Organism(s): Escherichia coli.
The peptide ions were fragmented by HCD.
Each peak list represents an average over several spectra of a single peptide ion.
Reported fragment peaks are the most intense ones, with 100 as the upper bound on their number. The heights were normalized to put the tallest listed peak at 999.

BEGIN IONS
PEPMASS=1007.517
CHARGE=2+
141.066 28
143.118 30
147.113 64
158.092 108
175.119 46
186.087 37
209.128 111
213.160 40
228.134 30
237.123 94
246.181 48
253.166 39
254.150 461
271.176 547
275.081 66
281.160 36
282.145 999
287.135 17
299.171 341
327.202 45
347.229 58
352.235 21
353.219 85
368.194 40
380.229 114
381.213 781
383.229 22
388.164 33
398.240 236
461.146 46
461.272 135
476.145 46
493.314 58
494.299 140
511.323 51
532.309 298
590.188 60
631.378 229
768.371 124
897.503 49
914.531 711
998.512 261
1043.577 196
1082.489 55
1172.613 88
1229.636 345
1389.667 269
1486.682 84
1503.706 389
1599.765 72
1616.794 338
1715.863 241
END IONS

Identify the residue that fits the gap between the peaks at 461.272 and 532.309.
gap=71.037; residue=alanine (A); residue mass=71.037

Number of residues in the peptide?
18 amino acid residues.

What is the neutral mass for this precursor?
From (m/z − 1.00728) × 2 we get 2013.019 Da.

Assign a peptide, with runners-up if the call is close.
[Carbamidomethyl]-QIVLNC[Carbamidomethyl]GEEPSVVANTVK
Est. probability: 0.99
Next best: n/a

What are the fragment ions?
282.145: b2-NH3+; 381.213: b3-NH3+; 914.531: y9+; 271.176: a2+; 1503.706: y14+; 1229.636: y12+; 299.171: b2+; 1616.794: y15+; 532.309: y5+; 1389.667: y13+; 998.512: parent-H2O++; 1715.863: y16+; 398.240: b3+; 631.378: y6+; 1043.577: y10+; 494.299: b4-NH3+; 461.272: y4+; 768.371: b6-NH3+; 380.229: b3-H2O+; 158.092: a1+; 1172.613: y11+; 1486.682: y14-NH3+; 1599.765: y15-NH3+; 275.081: internal NC[Carbamidomethyl]; 147.113: y1+; 493.314: b4-H2O+; 347.229: y3+; 1082.489: b9-H2O+; 511.323: b4+; 897.503: y9-NH3+; 246.181: y2+; 476.145: internal C[Carbamidomethyl]GEE; 461.146: internal NC[Carbamidomethyl]GE; 327.202: internal VLN; 213.160: internal IV; 186.087: b1+; 281.160: b2-H2O+; 388.164: internal LNC[Carbamidomethyl]; 228.134: internal LN; 383.229: internal PSVV; 287.135: internal ANT

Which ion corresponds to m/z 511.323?
The ion b4+ accounts for m/z 511.323: the first 4 residues (QIVL), charge 1+.